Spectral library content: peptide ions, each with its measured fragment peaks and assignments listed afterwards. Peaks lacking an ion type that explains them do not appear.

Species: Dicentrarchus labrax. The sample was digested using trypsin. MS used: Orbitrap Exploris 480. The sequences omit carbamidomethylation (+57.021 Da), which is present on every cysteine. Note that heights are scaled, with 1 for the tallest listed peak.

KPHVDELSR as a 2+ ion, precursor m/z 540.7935
952.4849 | 0.39 [y8]
855.4324 | 0.66 [y7]
838.4067 | 0.03 [y7-NH3]
718.3737 | 0.56 [y6]
619.3049 | 0.36 [y5]
531.7884 | 0.34 [parent-H2O^2]
504.2780 | 0.16 [y4]
476.7460 | 0.63 [y8^2]
467.7398 | 0.03 [y8-H2O^2]
462.2852 | 0.03 [b4]
449.2123 | 0.02 [PHVD internal]
428.2196 | 1.00 [y7^2]
419.2159 | 0.02 [y7-H2O^2]
375.2331 | 0.07 [y3]
363.2137 | 0.04 [b3]
352.1613 | 0.03 [HVD internal]
345.2034 | 0.10 [b3-H2O]
262.1513 | 0.02 [y2]
245.1248 | 0.03 [y2-NH3]
237.1346 | 0.37 [HV internal]
235.1191 | 0.23 [PH internal]
226.1552 | 0.34 [b2]
209.1411 | 0.46 [HV-CO internal]
208.1450 | 0.04 [b2-H2O]
207.1247 | 0.03 [PH-CO internal]
175.1190 | 0.22 [y1]
158.0925 | 0.03 [y1-NH3]
Estimated confidence: 99%